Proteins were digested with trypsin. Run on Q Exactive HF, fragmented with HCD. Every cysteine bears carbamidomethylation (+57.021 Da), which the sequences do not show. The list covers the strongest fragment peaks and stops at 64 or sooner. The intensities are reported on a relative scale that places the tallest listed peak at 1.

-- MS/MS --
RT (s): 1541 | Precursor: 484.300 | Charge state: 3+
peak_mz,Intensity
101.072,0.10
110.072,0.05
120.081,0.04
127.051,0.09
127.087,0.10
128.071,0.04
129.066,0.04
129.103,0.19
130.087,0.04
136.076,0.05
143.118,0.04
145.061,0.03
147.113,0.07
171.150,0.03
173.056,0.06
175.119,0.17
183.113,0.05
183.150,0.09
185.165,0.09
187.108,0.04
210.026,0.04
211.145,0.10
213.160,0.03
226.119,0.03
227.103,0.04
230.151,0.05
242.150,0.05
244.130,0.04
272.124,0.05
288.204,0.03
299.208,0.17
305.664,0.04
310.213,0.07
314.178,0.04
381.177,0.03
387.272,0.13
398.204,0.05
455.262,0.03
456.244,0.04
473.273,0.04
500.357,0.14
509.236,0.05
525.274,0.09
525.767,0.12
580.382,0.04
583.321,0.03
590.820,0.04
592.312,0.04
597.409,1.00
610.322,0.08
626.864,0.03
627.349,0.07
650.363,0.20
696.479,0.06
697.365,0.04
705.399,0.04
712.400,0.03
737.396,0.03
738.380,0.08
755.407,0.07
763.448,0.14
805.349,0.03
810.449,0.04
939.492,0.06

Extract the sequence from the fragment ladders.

For precursor m/z 484.300 and charge 3+: neutral mass 1449.878 Da.

The y-ion series, read from the C-terminus, with a start of 19.018 (water plus a proton):
y1 175.119: +156.101 = R
y2 288.204: +113.085 = L/I
y3 387.272: +99.068 = V
y4 500.357: +113.085 = L/I
y5 597.409: +97.052 = P
y6 696.479: +99.070 = V
Spacing between the final y ion and MH+: 754.41 = a gap (residues unknown)

b fragments, read from the N-terminus, starting with one proton (1.007):
b2 230.151: +229.144 = possibly K + T
b4 456.244: +226.093 = possibly E + P
b5 627.349: +171.105 = K(+43.01)
b6 755.407: +128.058 = Q

Together the steps give [gap 229.144][gap 226.093]K[+43.0058]QVPLVLR, with each open stretch written as its mass. L stands for leucine or isoleucine, which have the same mass.

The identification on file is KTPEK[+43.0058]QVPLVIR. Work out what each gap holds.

The gap of 229.144 is KT, calculated 229.143.
The gap of 226.093 is PE, calculated 226.095.
The peptide's calculated mass is 1449.867 Da.

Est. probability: 0.90
Annotated peaks: 597.409 y(5) | 175.119 y(1) | 299.208 y(5)^2 | 500.357 y(4) | 387.272 y(3) | 211.145 internal-PL | 101.072 Q immonium | 183.150 internal-PL-28 | 185.165 internal-LV-28 | 738.380 b(6)-17 | 610.322 b(5)-17 | 310.213 internal-VPL | 627.349 b(5) | 755.407 b(6) | 696.479 y(6) | 230.151 b(2) | 398.204 internal-PEK[+43.0058] | 456.244 b(4) | 305.664 b(5)-17^2 | 314.178 b(5)^2 | 580.382 y(5)-17 | 227.103 internal-PE | 288.204 y(2) | 213.160 internal-LV | 737.396 b(6)-18